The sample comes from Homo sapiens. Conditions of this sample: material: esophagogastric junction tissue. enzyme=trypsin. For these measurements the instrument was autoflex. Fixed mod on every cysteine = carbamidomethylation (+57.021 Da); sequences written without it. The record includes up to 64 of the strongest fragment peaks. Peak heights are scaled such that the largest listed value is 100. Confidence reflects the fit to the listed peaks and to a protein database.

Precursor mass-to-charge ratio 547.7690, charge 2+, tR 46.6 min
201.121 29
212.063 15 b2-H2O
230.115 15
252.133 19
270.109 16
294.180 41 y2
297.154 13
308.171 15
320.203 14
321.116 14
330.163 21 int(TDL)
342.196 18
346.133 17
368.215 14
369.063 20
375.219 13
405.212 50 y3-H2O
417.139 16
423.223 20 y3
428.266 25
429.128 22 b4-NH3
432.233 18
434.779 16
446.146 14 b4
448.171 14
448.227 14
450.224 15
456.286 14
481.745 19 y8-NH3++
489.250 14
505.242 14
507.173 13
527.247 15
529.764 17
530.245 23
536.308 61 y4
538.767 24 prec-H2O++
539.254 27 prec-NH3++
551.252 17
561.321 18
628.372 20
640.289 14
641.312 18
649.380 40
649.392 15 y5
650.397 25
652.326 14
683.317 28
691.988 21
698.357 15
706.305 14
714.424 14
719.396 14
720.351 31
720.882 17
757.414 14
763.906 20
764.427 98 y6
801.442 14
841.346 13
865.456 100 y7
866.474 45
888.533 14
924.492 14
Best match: DNTDLIEFK 99%
Mods: none
Formula: C48H75N11O18
Precursor error: -5.2 ppm
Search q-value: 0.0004
Protein's organism: Homo sapiens
Neutral mass: 1093.523 Da